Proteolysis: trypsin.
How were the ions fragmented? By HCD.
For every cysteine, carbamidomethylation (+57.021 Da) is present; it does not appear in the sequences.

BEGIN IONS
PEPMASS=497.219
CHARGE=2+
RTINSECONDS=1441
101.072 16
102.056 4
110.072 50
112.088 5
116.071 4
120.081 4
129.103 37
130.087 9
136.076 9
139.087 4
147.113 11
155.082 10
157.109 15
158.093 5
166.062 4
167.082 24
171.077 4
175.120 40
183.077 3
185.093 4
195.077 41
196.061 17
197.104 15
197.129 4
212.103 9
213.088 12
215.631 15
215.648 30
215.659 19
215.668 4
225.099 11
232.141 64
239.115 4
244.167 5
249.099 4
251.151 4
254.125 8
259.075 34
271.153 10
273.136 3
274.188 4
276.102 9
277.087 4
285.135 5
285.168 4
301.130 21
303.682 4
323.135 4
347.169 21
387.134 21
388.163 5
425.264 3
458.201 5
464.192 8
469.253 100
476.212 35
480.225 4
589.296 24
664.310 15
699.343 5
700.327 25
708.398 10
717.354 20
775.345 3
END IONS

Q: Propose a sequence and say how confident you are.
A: EM[Oxidation]QLEDGR
Conf.: 99%

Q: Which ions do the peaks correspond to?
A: y1 +R = 175.12; y2 +G = 232.14; y3 +D = 347.17; y4 +E = 476.21; y5 +L = 589.30; y6 +Q = 717.35; b2 +EM[Oxidation] = 277.09; y1-H2O = 157.11; y1-NH3 = 158.09; y4-H2O = 458.20; y6-H2O = 699.34; y6-NH3 = 700.33; b2-CH4SO = 213.09; b2-H2O = 259.08; b3-H2O = 387.13; a1 = 102.06; imm. Q = 101.07; imm. R-NH3 = 112.09

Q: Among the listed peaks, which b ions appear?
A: b2.